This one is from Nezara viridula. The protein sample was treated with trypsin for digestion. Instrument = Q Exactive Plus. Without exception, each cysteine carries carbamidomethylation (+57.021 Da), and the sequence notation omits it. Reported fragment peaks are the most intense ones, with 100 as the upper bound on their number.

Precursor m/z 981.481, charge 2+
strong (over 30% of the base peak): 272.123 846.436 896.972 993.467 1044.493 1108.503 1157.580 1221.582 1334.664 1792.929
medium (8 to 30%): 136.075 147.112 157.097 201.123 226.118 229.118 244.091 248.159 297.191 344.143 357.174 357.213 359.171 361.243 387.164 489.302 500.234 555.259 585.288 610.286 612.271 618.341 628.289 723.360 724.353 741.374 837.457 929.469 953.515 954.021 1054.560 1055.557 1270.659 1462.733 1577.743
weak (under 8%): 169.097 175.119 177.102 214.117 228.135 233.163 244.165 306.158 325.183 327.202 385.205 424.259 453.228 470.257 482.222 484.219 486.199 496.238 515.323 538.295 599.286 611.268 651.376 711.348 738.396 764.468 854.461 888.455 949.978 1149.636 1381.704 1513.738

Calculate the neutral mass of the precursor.
(m/z − 1.00728) × 2 = 1960.947 Da.

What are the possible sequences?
{"GVDLDQLLDM(ox)PMEQLTK": "99%"}

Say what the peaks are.
y1+ 147.112 | y2+ 248.159 | y3+ 361.243 | y4+ 489.302 | y5+ 618.341 | y7+ 846.436 | y8+ 993.467 | y9+ 1108.503 | y10+ 1221.582 | y11+ 1334.664 | y12+ 1462.733 | y13+ 1577.743 | b2+ 157.097 | b3+ 272.123 | b4+ 385.205 | b5+ 500.234 | b6+ 628.289 | b7+ 741.374 | b8+ 854.461 | y8-CH4SO+ 929.469 | y9-CH4SO+ 1044.493 | y10-CH4SO+ 1157.580 | y11-CH4SO+ 1270.659 | b5-H2O+ 482.222 | b6-H2O+ 610.286 | b6-NH3+ 611.268 | b7-H2O+ 723.360 | b7-NH3+ 724.353 | a4+ 357.213 | internal-DL-CO 201.123 | internal-DL 229.118 | internal-DQ 244.091 | internal-DLD 344.143 | internal-LDQ 357.174 | internal-LDQL 470.257 | internal-PMEQ 486.199 | internal-PMEQL 599.286

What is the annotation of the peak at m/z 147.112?
What appears at m/z 147.112 is y1+, namely the last residue (K), charge 1+.

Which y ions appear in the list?
y1, y2, y3, y4, y5, y7, y8, y9, y10, y11, y12 and y13.